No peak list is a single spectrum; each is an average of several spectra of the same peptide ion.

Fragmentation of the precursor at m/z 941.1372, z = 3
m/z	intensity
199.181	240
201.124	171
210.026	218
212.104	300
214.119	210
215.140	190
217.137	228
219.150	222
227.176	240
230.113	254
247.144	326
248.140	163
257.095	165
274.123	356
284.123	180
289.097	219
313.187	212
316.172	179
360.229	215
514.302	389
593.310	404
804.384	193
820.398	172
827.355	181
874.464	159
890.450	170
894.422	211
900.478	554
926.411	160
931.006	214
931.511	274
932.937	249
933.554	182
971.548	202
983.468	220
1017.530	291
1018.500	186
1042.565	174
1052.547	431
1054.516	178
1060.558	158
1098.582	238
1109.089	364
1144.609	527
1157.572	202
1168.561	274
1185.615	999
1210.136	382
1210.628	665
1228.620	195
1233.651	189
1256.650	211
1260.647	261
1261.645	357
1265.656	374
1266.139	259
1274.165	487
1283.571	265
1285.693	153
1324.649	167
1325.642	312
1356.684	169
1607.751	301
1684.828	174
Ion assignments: 1210.628 -> y21++ iso1, 1144.609 -> y20++, 1052.547 -> y18++, 1210.136 -> y21++, 1109.089 -> y19++, 274.123 -> b2, 931.511 -> y16++ iso1, 931.006 -> y16++, 1233.651 -> y11, 933.554 -> y8, 316.172 -> int MAI, 874.464 -> y15++
Assignment: LC[+57.0215]Q[+0.9840]MAINELRQETGNESLQFIAVR
P(correct): 90%
Lower-ranked matches: n/a
Molecular formula: C119H197N35O40S2; Calculated mass: 2820.3898 Da; Matched intensity: 23%; Stretches of unproven order: L1-C2, N7-E8, R10-T13, G14-E16, S17-R24

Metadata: Derived from Escherichia coli. Fragmentation was done with HCD.